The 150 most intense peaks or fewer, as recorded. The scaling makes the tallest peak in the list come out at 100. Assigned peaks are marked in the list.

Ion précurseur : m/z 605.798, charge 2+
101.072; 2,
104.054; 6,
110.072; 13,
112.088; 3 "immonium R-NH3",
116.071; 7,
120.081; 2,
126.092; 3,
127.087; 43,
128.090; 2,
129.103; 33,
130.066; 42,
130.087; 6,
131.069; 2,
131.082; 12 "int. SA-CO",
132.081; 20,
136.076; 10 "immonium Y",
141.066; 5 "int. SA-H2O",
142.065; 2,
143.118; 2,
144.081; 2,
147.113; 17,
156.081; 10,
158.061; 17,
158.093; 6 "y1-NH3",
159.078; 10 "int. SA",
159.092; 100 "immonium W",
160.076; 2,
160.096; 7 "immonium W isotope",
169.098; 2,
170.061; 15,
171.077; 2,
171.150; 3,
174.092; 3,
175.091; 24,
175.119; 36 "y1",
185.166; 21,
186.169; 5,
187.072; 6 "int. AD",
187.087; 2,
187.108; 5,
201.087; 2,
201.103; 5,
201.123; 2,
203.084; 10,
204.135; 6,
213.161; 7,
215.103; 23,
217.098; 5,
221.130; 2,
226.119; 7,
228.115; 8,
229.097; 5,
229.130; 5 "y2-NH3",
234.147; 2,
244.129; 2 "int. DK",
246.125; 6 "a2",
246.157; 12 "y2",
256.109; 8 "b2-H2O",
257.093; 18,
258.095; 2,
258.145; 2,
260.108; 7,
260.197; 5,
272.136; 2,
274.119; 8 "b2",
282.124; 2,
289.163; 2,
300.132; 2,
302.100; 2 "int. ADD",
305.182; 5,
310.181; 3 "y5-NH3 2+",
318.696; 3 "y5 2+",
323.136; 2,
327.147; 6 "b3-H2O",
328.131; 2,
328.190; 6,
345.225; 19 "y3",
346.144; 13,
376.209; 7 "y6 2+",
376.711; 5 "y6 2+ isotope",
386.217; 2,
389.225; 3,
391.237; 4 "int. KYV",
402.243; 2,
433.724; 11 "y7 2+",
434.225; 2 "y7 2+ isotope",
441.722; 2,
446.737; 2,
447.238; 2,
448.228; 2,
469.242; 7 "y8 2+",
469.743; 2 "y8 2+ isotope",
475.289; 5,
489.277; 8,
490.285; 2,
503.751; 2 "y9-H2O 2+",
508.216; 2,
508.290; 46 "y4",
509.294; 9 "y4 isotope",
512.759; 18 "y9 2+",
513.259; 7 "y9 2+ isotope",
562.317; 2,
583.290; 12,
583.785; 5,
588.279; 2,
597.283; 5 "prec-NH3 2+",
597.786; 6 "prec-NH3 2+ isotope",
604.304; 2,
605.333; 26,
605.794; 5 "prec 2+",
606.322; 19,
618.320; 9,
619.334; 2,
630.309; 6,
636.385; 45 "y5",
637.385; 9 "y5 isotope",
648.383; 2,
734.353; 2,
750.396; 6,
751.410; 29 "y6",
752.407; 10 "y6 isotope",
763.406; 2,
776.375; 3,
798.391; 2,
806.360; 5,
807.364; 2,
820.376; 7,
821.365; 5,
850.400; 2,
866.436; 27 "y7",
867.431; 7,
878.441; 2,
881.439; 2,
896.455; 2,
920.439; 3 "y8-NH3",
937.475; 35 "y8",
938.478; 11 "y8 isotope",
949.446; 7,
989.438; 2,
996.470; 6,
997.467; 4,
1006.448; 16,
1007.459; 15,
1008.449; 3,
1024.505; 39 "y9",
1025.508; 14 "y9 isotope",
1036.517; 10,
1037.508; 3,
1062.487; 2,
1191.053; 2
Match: WSADDKYVAR (prob. 99%)
Modified residues: none
Chemical formula: C54H79N15O17
Explained intensity: 47%
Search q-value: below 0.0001
Protein's organism: Neurospora crassa
Neutral mass: 1209.581 Da
Order not shown by the fragments: none

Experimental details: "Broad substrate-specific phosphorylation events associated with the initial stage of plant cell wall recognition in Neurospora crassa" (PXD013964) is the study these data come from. The sample is from Neurospora crassa. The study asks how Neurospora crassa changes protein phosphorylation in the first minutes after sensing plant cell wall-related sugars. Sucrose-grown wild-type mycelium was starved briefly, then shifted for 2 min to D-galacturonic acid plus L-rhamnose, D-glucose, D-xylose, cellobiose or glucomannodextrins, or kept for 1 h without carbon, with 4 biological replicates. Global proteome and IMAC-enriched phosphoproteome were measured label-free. The sample: strain: FGSC 2489; genotype: wild type; medium: Vogel's salts, pre-grown on 2% sucrose; treatment: cellobiose; dose: 0.5%; time: 2 minute. Digestion enzyme: trypsin. Recorded on Q Exactive.